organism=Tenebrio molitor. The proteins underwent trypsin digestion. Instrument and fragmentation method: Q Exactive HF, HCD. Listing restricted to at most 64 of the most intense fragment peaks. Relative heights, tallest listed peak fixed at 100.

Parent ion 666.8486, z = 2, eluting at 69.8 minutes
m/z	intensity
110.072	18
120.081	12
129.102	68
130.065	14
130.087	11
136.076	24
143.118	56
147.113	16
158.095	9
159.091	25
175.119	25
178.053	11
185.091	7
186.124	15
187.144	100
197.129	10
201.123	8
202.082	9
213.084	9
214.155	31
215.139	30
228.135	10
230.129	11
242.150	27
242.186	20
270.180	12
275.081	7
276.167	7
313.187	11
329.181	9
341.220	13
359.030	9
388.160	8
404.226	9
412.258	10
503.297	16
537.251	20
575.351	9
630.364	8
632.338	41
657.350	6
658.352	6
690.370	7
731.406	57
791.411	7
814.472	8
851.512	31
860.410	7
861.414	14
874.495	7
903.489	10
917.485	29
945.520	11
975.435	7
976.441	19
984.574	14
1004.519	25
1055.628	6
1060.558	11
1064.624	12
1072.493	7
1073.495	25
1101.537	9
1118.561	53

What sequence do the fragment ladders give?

The neutral mass is 1331.683 Da for the 2+ precursor at m/z 666.8486.

With water plus a proton (19.018) as the starting point, the y ladder from the C-terminus reads:
y1 175.119: +156.101 = R
y2 276.167: +101.048 = T
y3 404.226: +128.059 = Q
y4 503.297: +99.071 = V
y5 632.338: +129.041 = E
y6 731.406: +99.068 = V
y7 917.485: +186.079 = W
y8 1004.519: +87.034 = S
y9 1118.561: +114.042 = N
Remaining mass between the last y ion and MH+: 214.13 = possibly L/I + T (order not shown)

b ladder (N-terminus first), start = proton (1.007):
b2 215.139: +214.132 = possibly L/I + T (order not shown)
b3 329.181: +114.042 = N

Result: [214.132]NSWVEVQTR, incomplete where a mass is shown.

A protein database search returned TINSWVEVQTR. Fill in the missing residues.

The gap of 214.132 is TI, calculated 214.132.
Whole peptide: calculated 1331.683 Da, measured 1331.683.

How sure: 0.99
Peak labels: 158.10 is y(1)-NH3, 159.09 is immonium W, 175.12 is y(1), 187.14 is a(2), 197.13 is b(2)-H2O, 215.14 is b(2), 276.17 is y(2), 329.18 is b(3), 388.16 is internal NSW, 404.23 is y(3), 503.30 is y(4), 632.34 is y(5), 731.41 is y(6), 917.49 is y(7), 1004.52 is y(8), 1101.54 is y(9)-NH3, 1118.56 is y(9)